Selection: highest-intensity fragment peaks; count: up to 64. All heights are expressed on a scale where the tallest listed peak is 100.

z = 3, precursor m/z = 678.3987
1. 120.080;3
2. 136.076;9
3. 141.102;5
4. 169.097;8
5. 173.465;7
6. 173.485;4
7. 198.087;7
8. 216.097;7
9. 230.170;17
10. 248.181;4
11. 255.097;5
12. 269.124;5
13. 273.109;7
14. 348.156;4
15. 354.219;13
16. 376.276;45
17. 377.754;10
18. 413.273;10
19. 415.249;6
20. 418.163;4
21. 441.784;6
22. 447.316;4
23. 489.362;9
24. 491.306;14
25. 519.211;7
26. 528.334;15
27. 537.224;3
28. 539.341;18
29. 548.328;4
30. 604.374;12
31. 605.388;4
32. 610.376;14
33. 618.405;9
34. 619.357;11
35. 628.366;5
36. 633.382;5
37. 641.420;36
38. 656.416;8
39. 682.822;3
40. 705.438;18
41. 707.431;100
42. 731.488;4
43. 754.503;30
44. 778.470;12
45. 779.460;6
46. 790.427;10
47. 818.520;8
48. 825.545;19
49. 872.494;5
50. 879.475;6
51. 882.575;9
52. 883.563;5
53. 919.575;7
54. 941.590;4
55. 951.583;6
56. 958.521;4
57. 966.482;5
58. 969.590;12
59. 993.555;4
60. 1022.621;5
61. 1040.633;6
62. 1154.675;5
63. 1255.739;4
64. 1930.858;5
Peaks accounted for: 136.076 = Y immonium, 141.102 = internal AP-CO, 169.097 = internal AP, 198.087 = internal NT-H2O, 216.097 = internal NT, 230.170 = whole tag, 354.219 = y4++, 376.276 = y1+, 415.249 = b2+, 528.334 = b3+, 539.341 = y2+, 610.376 = y3+, 641.420 = b4+, 707.431 = y4+, 754.503 = b5+, 778.470 = y5+, 825.545 = b6+, 882.575 = b7+, 951.583 = b8-H2O+, 969.590 = b8+, 993.555 = y7+, 1022.621 = b9-H2O+, 1040.633 = b9+, 1154.675 = b10+, 1255.739 = b11+
Best match: (+229.16)-NALLLAGSANTAPAYK(+229.16)
Confidence: very strong, 99%
Modifications: a TMT 6/10/11-plex tag on the N-terminus and a TMT 6/10/11-plex tag on K16
Molecular formula: C86[13C]8H155N21[15N]2O26
Calculated monoisotopic mass: 2032.1723 Da
Explained intensity: 62%
Cleavages seen: 14 of 15
Measured neutral mass: 2032.174 Da
Peptide ends: one end was not made by the enzyme

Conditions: organism=Chlamydomonas reinhardtii. Conditions of this sample: material: extracellular vesicles from culture medium. Digest: trypsin. Note that the data were acquired on Orbitrap Fusion with HCD fragmentation.